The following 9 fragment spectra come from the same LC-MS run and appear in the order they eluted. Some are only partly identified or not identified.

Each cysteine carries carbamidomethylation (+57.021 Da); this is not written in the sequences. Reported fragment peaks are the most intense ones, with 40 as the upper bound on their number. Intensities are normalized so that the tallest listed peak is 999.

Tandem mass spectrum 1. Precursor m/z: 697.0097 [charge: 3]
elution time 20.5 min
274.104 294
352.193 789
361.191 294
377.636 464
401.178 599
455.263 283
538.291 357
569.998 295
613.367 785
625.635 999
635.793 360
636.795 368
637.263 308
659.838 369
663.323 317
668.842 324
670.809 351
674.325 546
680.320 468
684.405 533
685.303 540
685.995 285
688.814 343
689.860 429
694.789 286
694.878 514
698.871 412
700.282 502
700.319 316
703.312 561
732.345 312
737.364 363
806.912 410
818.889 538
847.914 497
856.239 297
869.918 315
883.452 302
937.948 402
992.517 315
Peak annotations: y5 at 613.367 | y6 at 684.405 | y10 at 992.517 | y14^2 at 668.842 | y15^2 at 737.364 | y16^2 at 818.889 | y18^2 at 937.948 | y18^3 at 625.635 | b3 at 352.193 | b14^2 at 703.312 | y14-18^2 at 659.838 | internal SEG at 274.104
Putative peptide: TIHTYHSEGAGGGHAPDIIR
Match probability: 0.90
Could also be: none found
Backbone bonds with an ion: 8 of 19

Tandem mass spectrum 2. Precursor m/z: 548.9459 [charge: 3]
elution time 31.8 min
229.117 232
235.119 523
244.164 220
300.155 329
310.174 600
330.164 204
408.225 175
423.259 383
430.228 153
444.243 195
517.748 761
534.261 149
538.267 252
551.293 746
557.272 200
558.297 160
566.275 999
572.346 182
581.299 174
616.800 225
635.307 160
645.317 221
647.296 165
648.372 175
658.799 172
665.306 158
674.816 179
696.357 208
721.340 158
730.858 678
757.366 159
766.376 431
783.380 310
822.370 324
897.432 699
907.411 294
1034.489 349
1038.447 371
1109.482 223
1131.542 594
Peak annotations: y2 at 310.174 | y3 at 423.259 | y6 at 696.357 | y7 at 783.380 | y8 at 897.432 | y9 at 1034.489 | y9^2 at 517.748 | y10 at 1131.542 | y10^2 at 566.275 | y11^2 at 616.800 | y13^2 at 730.858 | y14^2 at 766.376 | y10-18^2 at 557.272 | y12-18^2 at 665.306 | y14-18^2 at 757.366 | b11-18^2 at 538.267 | internal LD at 229.117 | internal PH at 235.119 | internal ALD at 300.155 | internal LDT at 330.164
Putative peptide: LALDTPHNSGSELYK
Match probability: 0.99
Could also be: none found
Backbone bonds with an ion: 10 of 14

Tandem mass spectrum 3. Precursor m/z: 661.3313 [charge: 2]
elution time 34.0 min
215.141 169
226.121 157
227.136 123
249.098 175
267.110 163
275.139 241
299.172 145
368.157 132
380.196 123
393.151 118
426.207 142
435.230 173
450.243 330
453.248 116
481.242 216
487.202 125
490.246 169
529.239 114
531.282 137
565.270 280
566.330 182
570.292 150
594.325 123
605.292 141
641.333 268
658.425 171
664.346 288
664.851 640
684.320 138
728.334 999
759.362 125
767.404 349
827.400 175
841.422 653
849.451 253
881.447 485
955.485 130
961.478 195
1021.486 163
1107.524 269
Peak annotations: y4 at 450.243 | y5 at 565.270 | y6 at 728.334 | y7 at 841.422 | y9 at 1107.524 | b2 at 215.141 | b4 at 481.242 | b5 at 594.325 | a4 at 453.248 | a5 at 566.330 | internal TEH at 368.157 | internal EHL at 380.196 | internal HLYD at 529.239
Putative peptide: LTEHLYDAGFR
Match probability: 0.99
Could also be: none found
Backbone bonds with an ion: 5 of 10

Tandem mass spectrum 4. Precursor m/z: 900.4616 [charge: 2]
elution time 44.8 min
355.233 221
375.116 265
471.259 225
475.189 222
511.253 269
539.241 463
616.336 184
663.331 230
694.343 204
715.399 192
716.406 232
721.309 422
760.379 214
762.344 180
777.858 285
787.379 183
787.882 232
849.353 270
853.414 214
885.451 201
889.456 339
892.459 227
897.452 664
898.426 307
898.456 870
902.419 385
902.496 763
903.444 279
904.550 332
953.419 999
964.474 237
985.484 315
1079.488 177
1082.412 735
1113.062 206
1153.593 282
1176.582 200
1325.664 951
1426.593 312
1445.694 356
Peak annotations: y4 at 511.253 | y10 at 1153.593 | y12 at 1445.694 | y13^2 at 787.379 | b3 at 355.233 | b10 at 1176.582 | y13^2 iso1 at 787.882
Putative peptide: LLQEYNSSLQLYNSK
Match probability: 0.90
Could also be: none found
Backbone bonds with an ion: 5 of 14

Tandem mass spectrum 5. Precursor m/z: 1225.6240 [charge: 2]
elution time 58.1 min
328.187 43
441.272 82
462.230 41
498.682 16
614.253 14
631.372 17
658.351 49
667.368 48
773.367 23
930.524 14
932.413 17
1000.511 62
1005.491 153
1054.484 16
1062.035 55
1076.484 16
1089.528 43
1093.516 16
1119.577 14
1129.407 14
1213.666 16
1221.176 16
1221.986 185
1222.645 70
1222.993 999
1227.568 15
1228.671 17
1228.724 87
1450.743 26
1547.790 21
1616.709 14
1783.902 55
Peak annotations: y4 at 462.230 | y6 at 658.351 | y9 at 1000.511 | y19^2 at 1005.491 | y20^2 at 1062.035 | b3 at 328.187 | b4 at 441.272 | b6 at 667.368 | b14 at 1450.743
Putative peptide: DVLIPEPSENTVGVVQDPVSAER
Match probability: 0.90
Could also be: none found
Backbone bonds with an ion: 6 of 22

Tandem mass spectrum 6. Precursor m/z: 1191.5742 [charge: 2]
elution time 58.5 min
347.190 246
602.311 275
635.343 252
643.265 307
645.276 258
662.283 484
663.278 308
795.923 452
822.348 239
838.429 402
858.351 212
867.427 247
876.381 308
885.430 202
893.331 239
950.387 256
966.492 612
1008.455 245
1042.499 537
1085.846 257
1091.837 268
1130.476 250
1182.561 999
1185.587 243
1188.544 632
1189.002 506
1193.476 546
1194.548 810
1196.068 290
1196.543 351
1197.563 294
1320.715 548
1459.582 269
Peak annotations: y8 at 838.429 | y9 at 966.492 | y13 at 1320.715 | b10 at 876.381 | b7-18 at 643.265 | b10-18 at 858.351 | precursor-18^2 at 1182.561
Putative peptide: SNSEGSVSGAADGALIQGFESSLAK
Match probability: 0.60
Could also be: anything else (prob. 0.40)

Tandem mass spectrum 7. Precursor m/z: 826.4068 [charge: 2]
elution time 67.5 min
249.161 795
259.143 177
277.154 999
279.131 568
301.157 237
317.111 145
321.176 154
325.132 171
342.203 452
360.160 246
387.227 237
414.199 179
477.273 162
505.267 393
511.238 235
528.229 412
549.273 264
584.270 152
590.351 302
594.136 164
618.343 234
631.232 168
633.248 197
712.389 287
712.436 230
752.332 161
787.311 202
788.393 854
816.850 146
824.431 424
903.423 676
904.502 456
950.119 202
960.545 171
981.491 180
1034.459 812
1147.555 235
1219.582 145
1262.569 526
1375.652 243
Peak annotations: y5 at 549.273 | y8 at 788.393 | y9 at 903.423 | y10 at 1034.459 | y11 at 1147.555 | y12 at 1262.569 | y13 at 1375.652 | b2 at 277.154 | b4 at 505.267 | b5 at 618.343 | b2-18 at 259.143 | a2 at 249.161 | a4 at 477.273 | a5 at 590.351 | internal LID at 342.203 | internal DLM at 360.160
Putative peptide: YLIDLMDPAAGMVDK
Match probability: 0.99
Could also be: none found
Backbone bonds with an ion: 7 of 14

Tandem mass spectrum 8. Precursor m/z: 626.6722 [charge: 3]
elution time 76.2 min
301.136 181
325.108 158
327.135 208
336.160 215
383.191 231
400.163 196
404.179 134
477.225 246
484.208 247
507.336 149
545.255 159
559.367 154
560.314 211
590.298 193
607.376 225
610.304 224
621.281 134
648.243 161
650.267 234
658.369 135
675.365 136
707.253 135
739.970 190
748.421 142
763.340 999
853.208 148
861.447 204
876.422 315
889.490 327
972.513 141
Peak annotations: y4 at 477.225 | y8 at 889.490 | b3 at 400.163 | b5 at 650.267 | b6 at 763.340 | b7 at 876.422
Putative peptide: HDFSYLLLSVLLNESK
Match probability: 0.90
Could also be: none found
Backbone bonds with an ion: 6 of 15

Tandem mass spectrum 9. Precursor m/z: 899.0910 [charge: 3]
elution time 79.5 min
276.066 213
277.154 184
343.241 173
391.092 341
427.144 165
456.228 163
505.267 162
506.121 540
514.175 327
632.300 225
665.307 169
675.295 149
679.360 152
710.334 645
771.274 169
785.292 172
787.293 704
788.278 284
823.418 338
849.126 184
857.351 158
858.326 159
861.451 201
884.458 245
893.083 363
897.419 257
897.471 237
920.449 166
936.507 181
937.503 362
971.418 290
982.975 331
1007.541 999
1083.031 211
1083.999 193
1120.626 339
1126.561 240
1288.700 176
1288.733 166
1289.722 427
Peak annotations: y5 at 665.307 | y16^2 at 982.975 | y18^2 at 1083.031 | y19^2 at 1126.561 | b4-17 at 427.144 | b5-17 at 514.175 | precursor-18^3 at 893.083
Putative peptide: QGEESSIEDLM(ox)DLVQQIVSFHM(ox)K
Match probability: 0.60
Could also be: anything else (prob. 0.40)

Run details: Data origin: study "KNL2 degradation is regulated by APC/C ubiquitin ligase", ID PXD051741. Biological source: Arabidopsis thaliana. The sample: extract: IgG bead affinity purification, in-gel tryptic digest. Digest: trypsin. Acquisition instrument: maXis.